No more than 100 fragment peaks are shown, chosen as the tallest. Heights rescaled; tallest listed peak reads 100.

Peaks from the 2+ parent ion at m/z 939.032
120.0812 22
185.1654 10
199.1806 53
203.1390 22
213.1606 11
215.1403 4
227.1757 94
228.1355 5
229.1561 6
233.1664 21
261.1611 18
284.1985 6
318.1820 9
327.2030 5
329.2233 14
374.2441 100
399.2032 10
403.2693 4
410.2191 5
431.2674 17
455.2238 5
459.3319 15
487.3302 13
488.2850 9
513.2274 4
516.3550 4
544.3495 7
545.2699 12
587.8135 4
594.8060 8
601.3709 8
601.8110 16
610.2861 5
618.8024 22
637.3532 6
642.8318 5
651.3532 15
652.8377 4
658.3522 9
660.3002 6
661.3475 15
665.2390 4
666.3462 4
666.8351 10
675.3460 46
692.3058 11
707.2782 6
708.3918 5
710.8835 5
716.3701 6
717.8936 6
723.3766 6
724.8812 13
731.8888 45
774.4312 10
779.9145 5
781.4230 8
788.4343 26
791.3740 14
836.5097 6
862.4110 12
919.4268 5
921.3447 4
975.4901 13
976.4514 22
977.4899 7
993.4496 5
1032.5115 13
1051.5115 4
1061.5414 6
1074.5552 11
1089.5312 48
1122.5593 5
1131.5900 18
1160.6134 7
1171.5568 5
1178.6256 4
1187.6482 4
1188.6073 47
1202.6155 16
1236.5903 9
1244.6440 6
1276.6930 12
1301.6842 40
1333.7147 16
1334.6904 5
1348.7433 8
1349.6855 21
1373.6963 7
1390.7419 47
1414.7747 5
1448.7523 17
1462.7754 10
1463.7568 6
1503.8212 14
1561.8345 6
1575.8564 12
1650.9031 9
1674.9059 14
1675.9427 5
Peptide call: IIFIGGPIDDHVANLVIA
Est. probability: 99%
Chemical formula: C88H141N21O24 | Explained intensity: 50% | Precursor neutral mass: 1876.049 Da | Cleavage: one end was not made by the enzyme | Stretches of unproven order: P7-D10, V12-A13, I17-A18
Fragment matches: 120.08 = imm F; 185.17 = internal LV-CO; 199.18 = a2; 203.14 = y2; 213.16 = internal LV; 227.18 = b2; 228.14 = internal NL; 233.17 = internal IF-CO; 261.16 = internal IF; 284.20 = y3-H2O; 318.18 = internal FIG; 327.20 = internal NLV; 374.24 = b3; 431.27 = internal IFIG; 459.33 = a4; 487.33 = b4; 516.36 = a5; 544.35 = b5; 601.37 = b6; 658.35 = y13-H2O²⁺; 723.38 = b14-NH3²⁺; 731.89 = b14²⁺; 779.91 = b15-NH3²⁺; 788.43 = b15²⁺; 836.51 = y8; 1160.61 = b11-H2O; 1178.63 = b11; 1276.69 = y12; 1333.71 = y13; 1348.74 = b13; 1373.70 = y14-NH3; 1390.74 = y14; 1462.78 = b14; 1503.82 = y15; 1575.86 = b15; 1650.90 = y16; 1674.91 = b16

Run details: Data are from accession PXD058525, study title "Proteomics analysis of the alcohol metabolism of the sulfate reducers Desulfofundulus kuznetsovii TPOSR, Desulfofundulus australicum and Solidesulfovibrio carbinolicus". Enzymatic digestion was performed using trypsin. Acquisition: HCD on Orbitrap Exploris 480.